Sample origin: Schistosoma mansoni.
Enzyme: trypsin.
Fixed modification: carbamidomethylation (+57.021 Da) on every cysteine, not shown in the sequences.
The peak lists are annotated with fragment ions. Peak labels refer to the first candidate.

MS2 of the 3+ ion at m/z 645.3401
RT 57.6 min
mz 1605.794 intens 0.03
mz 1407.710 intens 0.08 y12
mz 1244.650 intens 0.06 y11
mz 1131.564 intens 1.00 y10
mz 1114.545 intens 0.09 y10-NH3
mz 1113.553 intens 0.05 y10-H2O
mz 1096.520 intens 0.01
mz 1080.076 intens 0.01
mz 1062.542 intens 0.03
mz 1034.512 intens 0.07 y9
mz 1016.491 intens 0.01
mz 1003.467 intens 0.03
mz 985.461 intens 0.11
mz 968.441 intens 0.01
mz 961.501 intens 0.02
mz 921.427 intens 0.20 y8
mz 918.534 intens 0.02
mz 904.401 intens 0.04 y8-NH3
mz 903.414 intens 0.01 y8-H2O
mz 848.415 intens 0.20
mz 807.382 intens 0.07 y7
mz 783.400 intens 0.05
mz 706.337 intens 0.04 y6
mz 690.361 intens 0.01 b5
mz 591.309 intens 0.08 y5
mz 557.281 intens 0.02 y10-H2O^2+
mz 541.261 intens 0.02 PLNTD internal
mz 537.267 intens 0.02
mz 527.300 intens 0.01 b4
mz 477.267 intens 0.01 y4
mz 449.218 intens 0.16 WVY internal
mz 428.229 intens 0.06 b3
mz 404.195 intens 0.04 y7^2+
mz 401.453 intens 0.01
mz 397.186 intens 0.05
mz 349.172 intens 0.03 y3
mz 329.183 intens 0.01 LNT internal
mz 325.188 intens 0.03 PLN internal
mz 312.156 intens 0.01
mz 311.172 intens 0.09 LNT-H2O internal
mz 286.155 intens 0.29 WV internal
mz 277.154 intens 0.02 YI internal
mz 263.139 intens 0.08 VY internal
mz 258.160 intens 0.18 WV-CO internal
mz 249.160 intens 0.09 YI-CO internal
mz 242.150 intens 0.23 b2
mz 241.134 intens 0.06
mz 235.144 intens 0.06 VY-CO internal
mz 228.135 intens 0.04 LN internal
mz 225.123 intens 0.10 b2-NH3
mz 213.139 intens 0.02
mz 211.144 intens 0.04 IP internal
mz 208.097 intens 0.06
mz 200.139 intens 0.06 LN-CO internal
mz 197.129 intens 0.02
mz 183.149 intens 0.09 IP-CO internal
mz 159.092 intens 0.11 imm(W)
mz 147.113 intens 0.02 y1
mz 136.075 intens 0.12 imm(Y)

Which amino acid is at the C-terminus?
Lysine, K.

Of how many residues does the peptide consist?
16 amino acid residues.

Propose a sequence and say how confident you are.
LQWVYIPLNTDNKSDK
Confidence in the match: 99%

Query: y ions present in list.
y1, y3, y4, y5, y6, y7, y8, y9, y10, y11 and y12.

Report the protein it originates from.
200-kDa GPI-anchored surface glycoprotein (A0A3Q0KCT5), residues 1463 to 1478 (shared; other genes: 1).